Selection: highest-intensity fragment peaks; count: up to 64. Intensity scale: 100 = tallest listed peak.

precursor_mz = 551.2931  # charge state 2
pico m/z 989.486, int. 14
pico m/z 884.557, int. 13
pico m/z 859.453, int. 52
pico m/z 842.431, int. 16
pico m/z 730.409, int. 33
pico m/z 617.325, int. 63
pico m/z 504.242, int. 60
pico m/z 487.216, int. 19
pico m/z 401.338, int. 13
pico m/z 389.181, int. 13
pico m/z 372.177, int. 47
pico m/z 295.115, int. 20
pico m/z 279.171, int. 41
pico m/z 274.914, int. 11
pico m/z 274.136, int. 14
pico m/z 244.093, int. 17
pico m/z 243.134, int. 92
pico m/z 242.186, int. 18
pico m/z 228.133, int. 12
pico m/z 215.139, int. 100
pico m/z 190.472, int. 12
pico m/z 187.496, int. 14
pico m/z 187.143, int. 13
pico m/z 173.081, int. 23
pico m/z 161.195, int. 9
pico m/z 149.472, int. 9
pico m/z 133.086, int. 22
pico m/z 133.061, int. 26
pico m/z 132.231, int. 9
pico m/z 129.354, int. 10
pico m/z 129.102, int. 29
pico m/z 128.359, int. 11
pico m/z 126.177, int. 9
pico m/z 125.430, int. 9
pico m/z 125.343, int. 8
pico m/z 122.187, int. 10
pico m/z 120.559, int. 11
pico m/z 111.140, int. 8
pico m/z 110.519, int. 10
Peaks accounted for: 133.061 [y1 +N]; 504.242 [y4 +KNE]; 617.325 [y5 +L]; 730.409 [y6 +I]; 859.453 [y7 +E]; 243.134 [b2 +LE]; 372.177 [b3 +E]; 244.093 [y2-H2O]; 487.216 [y4-NH3]; 842.431 [y7-NH3]; 215.139 [a2]; 242.186 [int. LK]
Call: LEEILKNEN (prob. 99%)
PTMs: none | Precursor mass error: +0.3 ppm | Intensity explained: 59% | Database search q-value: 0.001 | Taxon: Streptococcus pneumoniae | Residues whose order the peaks leave open: L1-E2, K6-E8

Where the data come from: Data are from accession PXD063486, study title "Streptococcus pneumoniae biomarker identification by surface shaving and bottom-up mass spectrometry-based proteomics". This sample is of Streptococcus pneumoniae origin. Conditions of this sample: strain: CCUG 17113; material: intact cells (surface-shaved peptides); medium: Columbia agar with 5% horse blood; time: 18 h (stationary phase); extract: trypsin surface shaving; method: Orbitrap Fusion Lumos, DDA. Digestion enzyme: trypsin.